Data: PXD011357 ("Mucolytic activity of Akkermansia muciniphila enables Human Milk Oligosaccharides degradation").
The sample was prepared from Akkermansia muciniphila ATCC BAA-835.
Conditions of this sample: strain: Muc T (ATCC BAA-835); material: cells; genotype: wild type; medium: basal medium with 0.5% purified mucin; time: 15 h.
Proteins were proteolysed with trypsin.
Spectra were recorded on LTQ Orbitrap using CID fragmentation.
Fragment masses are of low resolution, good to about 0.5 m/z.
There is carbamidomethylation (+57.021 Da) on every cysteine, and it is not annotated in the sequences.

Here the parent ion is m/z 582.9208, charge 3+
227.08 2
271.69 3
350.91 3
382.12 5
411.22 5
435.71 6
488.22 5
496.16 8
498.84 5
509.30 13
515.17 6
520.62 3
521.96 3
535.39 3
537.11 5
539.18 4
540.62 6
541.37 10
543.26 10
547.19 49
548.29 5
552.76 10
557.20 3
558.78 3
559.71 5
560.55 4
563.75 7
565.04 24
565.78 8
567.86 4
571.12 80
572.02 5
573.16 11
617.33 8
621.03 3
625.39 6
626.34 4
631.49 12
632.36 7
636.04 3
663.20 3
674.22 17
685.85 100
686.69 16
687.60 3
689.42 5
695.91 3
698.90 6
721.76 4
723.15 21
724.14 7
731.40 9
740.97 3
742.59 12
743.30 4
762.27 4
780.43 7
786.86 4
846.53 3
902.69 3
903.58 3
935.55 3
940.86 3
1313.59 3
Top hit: EGVNNESFNEWHER (confidence 99%)
Monoisotopic mass: 1745.7394 Da; Error: +0.7 ppm; Intensity explained: 13%; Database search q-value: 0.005; Source protein: Glycoside hydrolase family 2 sugar binding (Amuc_0290, B2UMS6); Residues: 537-550; Organism: Akkermansia muciniphila; Observed mass: 1745.741 Da; Residues whose order the peaks leave open: E1-V3, N9-E13
Fragment annotation:
  435.71 y6++
  509.30 y7++ +F
  552.76 y8++ +S
  617.33 y9++ +E
  674.22 y10++ +N
  731.40 y11++ +N
  786.86 b13++
  382.12 b4-H2O
  496.16 b9++ or b5-H2O